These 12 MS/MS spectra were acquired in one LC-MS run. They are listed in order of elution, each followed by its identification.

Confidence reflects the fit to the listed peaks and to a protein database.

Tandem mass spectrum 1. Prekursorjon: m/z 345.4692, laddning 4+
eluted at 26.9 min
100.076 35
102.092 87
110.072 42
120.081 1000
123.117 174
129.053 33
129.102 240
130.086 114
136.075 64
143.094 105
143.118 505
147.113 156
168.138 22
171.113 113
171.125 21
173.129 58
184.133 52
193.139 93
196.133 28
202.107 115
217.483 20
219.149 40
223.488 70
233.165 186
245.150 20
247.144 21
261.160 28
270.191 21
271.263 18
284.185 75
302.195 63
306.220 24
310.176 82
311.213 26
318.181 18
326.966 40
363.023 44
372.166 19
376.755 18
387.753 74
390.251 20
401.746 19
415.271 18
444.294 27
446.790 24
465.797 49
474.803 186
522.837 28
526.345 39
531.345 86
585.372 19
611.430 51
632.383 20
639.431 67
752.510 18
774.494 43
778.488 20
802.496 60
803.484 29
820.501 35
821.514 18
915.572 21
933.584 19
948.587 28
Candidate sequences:
1. AVFLGLARKIYK (near certain, 99%)
Theoretical neutral mass: 1377.8496 Da; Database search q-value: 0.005; Species: Homo sapiens; Observed mass: 1377.848 Da
Peak identities:
147.113,y1
310.176,y2
778.488,y6
474.803,y8++
531.345,y9++
171.113,b2
318.181,b3
129.102,y1-H2O
130.086,y1-NH3
526.345,b10-H2O++
143.118,a2
219.149,int. VF-CO
233.165,int. FL-CO
247.144,int. VF
261.160,int. FL
120.081,immonium F
136.075,immonium Y

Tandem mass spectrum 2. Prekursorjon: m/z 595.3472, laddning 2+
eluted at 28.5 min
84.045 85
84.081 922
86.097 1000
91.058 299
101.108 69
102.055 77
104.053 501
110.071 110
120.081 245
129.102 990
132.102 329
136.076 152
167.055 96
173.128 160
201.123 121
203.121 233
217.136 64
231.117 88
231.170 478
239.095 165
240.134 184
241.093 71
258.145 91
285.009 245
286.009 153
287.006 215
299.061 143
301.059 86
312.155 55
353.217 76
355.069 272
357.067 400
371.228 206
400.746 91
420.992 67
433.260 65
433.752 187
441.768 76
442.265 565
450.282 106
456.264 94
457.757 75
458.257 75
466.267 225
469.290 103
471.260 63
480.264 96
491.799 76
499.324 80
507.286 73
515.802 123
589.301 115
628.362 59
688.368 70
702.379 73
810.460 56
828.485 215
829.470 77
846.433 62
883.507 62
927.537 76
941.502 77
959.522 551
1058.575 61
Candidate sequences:
1. KEIKESLMVL (near certain, 99%)
Theoretical neutral mass: 1188.6788 Da; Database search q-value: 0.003; Species: Homo sapiens; Observed mass: 1188.680 Da
Peak identities:
132.102,y1
231.170,y2
258.145,b2
371.228,b3
499.324,b4
628.362,b5
828.485,b7
959.522,b8
480.264,b8++
240.134,b2-H2O
353.217,b3-H2O
941.502,b8-H2O
471.260,b8-H2O++
101.108,a1
458.257,int. IKES
84.045,immonium E-H2O
84.081,immonium K-NH3
86.097,immonium L/I
102.055,immonium E
104.053,immonium M

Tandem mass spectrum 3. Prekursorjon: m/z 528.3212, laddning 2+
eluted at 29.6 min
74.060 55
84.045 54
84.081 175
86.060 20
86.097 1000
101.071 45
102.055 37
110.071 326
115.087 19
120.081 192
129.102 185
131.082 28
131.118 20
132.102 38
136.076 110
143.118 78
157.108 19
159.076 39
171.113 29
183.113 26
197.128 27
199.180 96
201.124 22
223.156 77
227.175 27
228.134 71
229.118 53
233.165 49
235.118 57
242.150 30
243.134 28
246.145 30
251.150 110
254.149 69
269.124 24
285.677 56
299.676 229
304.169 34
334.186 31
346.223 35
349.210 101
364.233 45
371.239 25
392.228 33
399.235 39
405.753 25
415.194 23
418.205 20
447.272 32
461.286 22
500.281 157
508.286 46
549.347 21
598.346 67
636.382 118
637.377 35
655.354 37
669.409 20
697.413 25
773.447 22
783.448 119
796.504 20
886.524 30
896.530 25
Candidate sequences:
1. HLLPHVLQV (near certain, 99%)
Theoretical neutral mass: 1054.6287 Da; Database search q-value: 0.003; Species: Homo sapiens; Observed mass: 1054.628 Da
Peak identities:
246.145,y2
251.150,b2
364.233,b3
461.286,b4
598.346,b5
299.676,b5++
697.413,b6
349.210,b6++
405.753,b7++
228.134,y2-H2O
229.118,y2-NH3
346.223,b3-H2O
223.156,a2
199.180,int. LL-CO
227.175,int. LL
235.118,int. PH
242.150,int. LQ
334.186,int. PHV
447.272,int. LPHV
84.045,immonium Q-NH3
86.097,immonium L/I
101.071,immonium Q
110.071,immonium H

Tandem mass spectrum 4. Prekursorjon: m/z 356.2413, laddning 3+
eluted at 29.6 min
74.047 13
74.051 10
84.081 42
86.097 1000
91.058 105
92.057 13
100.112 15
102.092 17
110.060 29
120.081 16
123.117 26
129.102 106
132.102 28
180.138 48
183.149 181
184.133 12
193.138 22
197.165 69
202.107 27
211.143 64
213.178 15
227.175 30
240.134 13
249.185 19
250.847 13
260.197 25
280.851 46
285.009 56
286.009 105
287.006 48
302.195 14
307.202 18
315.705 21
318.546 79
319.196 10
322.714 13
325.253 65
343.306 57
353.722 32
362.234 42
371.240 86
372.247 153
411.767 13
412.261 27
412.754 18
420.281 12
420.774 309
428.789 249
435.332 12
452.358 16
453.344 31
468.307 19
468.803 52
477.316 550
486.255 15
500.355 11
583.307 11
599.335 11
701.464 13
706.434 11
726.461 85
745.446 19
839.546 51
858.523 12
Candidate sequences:
1. LPLSRIRVI (near certain, 99%)
Theoretical neutral mass: 1065.7022 Da; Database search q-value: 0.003; Species: Homo sapiens; Observed mass: 1065.702 Da
Peak identities:
132.102,y1
500.355,y4
372.247,y6++
428.789,y7++
477.316,y8++
318.546,y8+++
211.143,b2
468.307,b8++
726.461,y6-NH3
839.546,y7-NH3
420.281,y7-NH3++
468.803,y8-NH3++
183.149,a2
86.097,immonium L/I

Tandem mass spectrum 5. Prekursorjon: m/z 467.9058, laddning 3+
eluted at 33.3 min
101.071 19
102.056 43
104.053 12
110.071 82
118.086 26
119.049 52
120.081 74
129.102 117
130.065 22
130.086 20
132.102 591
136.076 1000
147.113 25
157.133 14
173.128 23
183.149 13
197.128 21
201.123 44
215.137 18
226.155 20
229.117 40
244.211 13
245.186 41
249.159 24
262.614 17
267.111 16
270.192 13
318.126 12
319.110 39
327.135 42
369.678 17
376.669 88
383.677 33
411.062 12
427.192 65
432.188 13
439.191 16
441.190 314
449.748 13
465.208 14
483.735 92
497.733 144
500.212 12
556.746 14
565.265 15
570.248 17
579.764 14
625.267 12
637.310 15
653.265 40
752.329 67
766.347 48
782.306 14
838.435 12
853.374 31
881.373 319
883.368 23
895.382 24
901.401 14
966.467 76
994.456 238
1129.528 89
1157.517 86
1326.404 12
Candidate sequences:
1. VEHRDDELYIL (near certain, 99%)
Theoretical neutral mass: 1400.6936 Da; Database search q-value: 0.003; Species: Homo sapiens; Observed mass: 1400.696 Da
Peak identities:
132.102,y1
245.186,y2
229.117,b2
637.310,b5
752.329,b6
376.669,b6++
881.373,b7
441.190,b7++
994.456,b8
497.733,b8++
1157.517,b9
432.188,b7-H2O++
201.123,a2
853.374,a7
966.467,a8
1129.528,a9
267.111,int. EH
102.056,immonium E
110.071,immonium H
136.076,immonium Y

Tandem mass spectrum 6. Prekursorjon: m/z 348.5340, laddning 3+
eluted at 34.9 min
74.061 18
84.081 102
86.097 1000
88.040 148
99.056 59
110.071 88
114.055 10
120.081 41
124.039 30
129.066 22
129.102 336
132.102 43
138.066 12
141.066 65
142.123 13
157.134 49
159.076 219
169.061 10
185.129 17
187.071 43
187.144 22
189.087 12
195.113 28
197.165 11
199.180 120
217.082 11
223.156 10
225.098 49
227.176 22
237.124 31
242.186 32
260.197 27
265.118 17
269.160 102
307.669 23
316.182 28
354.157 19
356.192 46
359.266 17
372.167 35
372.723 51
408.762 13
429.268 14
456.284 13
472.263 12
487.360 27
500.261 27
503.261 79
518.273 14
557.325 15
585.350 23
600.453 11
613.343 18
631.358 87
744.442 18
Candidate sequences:
1. DALLKFSHI (near certain, 99%)
Theoretical neutral mass: 1042.5811 Da; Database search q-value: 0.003; Species: Homo sapiens; Observed mass: 1042.580 Da
Peak identities:
132.102,y1
269.160,y2
356.192,y3
503.261,y4
631.358,y5
316.182,y5++
744.442,y6
372.723,y6++
429.268,y7++
187.071,b2
613.343,y5-H2O
307.669,y5-NH3++
169.061,b2-H2O
88.040,a1
159.076,a2
157.134,int. AL-CO
185.129,int. AL
199.180,int. LL-CO
225.098,int. SH
227.176,int. LL
242.186,int. LK
354.157,int. FSH-H2O
372.167,int. FSH
500.261,int. KFSH
84.081,immonium K-NH3
86.097,immonium L/I
110.071,immonium H
120.081,immonium F

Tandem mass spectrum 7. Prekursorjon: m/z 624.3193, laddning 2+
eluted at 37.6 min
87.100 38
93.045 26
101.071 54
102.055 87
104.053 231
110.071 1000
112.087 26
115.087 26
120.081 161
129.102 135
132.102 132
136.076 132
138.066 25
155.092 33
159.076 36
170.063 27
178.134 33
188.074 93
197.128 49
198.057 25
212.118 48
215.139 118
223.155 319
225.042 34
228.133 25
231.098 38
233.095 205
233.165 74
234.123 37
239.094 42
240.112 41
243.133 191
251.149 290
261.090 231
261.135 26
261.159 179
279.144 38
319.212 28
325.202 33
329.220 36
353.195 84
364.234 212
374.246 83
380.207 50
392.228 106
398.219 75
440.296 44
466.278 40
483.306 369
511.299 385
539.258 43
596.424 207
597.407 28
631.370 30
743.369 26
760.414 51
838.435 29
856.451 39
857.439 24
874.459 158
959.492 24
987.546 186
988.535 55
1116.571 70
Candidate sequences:
1. MEINERLTEL (near certain, 99%)
Theoretical neutral mass: 1246.6227 Da; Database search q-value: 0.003; Species: Homo sapiens; Observed mass: 1246.624 Da
Peak identities:
132.102,y1
631.370,y5
760.414,y6
874.459,y7
987.546,y8
1116.571,y9
261.090,b2
243.133,y2-H2O
856.451,y7-H2O
857.439,y7-NH3
233.095,a2
102.055,immonium E
104.053,immonium M
112.087,immonium R-NH3

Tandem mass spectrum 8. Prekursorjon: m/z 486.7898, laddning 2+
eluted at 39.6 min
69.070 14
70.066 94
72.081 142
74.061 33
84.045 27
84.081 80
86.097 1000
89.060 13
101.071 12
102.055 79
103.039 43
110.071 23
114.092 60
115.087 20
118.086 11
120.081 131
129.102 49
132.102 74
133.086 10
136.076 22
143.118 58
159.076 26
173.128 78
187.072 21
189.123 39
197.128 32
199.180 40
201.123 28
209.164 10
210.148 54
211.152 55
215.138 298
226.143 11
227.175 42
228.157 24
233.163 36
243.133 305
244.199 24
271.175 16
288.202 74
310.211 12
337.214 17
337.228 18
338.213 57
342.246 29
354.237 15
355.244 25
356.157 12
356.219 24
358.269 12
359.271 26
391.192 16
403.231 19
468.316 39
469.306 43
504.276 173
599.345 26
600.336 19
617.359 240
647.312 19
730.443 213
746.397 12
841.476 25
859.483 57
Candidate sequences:
1. LEILTDRL (near certain, 98%)
Theoretical neutral mass: 971.5651 Da; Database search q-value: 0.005; Species: Homo sapiens; Observed mass: 971.565 Da
Peak identities:
132.102,y1
288.202,y2
403.231,y3
504.276,y4
617.359,y5
730.443,y6
859.483,y7
243.133,b2
356.219,b3
841.476,b7
114.092,y1-H2O
271.175,y2-NH3
599.345,y5-H2O
600.336,y5-NH3
215.138,a2
199.180,int. IL-CO
227.175,int. IL
74.061,immonium T
84.045,immonium E-H2O
86.097,immonium L/I
102.055,immonium E

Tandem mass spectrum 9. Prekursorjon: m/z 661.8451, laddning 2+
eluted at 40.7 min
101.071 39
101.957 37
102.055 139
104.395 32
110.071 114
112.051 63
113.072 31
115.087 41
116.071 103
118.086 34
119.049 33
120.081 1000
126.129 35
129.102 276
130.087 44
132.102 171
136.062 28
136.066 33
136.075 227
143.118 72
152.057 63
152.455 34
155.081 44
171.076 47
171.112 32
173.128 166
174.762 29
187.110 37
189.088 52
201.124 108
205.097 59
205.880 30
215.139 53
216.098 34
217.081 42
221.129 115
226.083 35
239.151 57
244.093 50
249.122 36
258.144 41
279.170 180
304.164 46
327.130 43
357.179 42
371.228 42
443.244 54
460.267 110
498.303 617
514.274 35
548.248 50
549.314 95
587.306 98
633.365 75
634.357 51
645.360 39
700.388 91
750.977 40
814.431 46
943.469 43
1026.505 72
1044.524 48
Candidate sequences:
1. KEISELNETFL (near certain, 99%)
Theoretical neutral mass: 1321.6765 Da; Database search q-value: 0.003; Species: Homo sapiens; Observed mass: 1321.676 Da
Peak identities:
132.102,y1
279.170,y2
258.144,b2
371.228,b3
587.306,b5
700.388,b6
814.431,b7
943.469,b8
1044.524,b9
1026.505,b9-H2O
357.179,int. ELN
102.055,immonium E
120.081,immonium F

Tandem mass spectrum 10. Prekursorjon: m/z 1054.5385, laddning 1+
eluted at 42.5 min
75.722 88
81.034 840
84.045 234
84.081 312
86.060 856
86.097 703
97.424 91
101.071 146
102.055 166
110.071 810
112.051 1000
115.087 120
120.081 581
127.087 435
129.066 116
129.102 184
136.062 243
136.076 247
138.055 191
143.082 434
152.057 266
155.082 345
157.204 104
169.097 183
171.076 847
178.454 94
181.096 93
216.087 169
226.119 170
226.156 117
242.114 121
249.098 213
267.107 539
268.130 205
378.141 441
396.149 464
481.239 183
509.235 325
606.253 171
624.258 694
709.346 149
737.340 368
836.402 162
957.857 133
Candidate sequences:
1. HEEIDLVSL (near certain, 99%)
Theoretical neutral mass: 1053.5342 Da; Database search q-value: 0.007; Species: Homo sapiens; Observed mass: 1053.531 Da
Peak identities:
267.107,b2
396.149,b3
509.235,b4
624.258,b5
737.340,b6
836.402,b7
606.253,b5-H2O
481.239,a4
709.346,a6
84.045,immonium E-H2O
86.097,immonium L/I
102.055,immonium E
110.071,immonium H

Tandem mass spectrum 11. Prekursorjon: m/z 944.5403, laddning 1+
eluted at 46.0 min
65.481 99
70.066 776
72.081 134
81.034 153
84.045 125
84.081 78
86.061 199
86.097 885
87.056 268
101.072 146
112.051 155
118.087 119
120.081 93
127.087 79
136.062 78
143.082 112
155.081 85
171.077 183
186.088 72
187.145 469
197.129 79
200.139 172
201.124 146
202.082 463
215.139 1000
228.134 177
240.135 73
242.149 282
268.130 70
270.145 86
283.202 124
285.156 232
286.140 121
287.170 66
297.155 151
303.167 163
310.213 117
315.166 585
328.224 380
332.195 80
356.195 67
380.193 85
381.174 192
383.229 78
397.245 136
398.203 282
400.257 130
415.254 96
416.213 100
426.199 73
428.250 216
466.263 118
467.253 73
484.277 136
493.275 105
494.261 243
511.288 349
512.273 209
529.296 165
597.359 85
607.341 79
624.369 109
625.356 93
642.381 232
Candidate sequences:
1. TLLSNIQGV (near certain, 99%)
Theoretical neutral mass: 943.5338 Da; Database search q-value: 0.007; Species: Homo sapiens; Observed mass: 943.533 Da
Peak identities:
118.087,y1
303.167,y3
215.139,b2
328.224,b3
415.254,b4
529.296,b5
642.381,b6
285.156,y3-H2O
397.245,b4-H2O
511.288,b5-H2O
512.273,b5-NH3
624.369,b6-H2O
625.356,b6-NH3
187.145,a2
297.155,int. LSN-H2O
315.166,int. LSN
356.195,int. NIQ
428.250,int. LLSN
72.081,immonium V
84.045,immonium Q-NH3
86.097,immonium L/I
87.056,immonium N
101.072,immonium Q

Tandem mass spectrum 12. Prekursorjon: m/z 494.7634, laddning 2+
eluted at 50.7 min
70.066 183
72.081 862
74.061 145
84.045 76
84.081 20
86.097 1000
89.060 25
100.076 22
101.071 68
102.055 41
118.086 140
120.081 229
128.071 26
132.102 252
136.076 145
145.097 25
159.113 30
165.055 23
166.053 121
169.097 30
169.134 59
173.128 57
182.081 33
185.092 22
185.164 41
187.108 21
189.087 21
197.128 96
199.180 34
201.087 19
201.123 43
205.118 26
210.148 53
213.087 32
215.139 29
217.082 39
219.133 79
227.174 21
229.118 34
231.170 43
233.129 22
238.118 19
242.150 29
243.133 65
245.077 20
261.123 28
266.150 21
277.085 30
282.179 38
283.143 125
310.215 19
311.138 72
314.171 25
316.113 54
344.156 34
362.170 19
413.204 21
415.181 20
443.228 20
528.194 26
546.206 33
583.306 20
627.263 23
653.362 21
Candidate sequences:
1. TEDEAVLVL (very likely, 85%)
Theoretical neutral mass: 987.5124 Da; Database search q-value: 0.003; Species: Homo sapiens; Observed mass: 987.512 Da
Peak identities:
132.102,y1
231.170,y2
546.206,b5
213.087,b2-H2O
528.194,b5-H2O
627.263,b6-H2O
74.061,a1
201.087,int. EA
217.082,int. ED-CO
245.077,int. ED
316.113,int. DEA
415.181,int. DEAV
72.081,immonium V
84.045,immonium E-H2O
86.097,immonium L/I
102.055,immonium E

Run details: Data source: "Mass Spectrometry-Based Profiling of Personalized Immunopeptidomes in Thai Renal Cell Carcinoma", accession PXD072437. Derived from Homo sapiens. Sample details: material: kidney tumour tissue; clinical group: renal cell carcinoma; extract: HLA class I immunopeptides (W6/32 immunoprecipitation); fraction: 5. The peptides were not produced by a protease digestion step. Instrument = Q Exactive HF.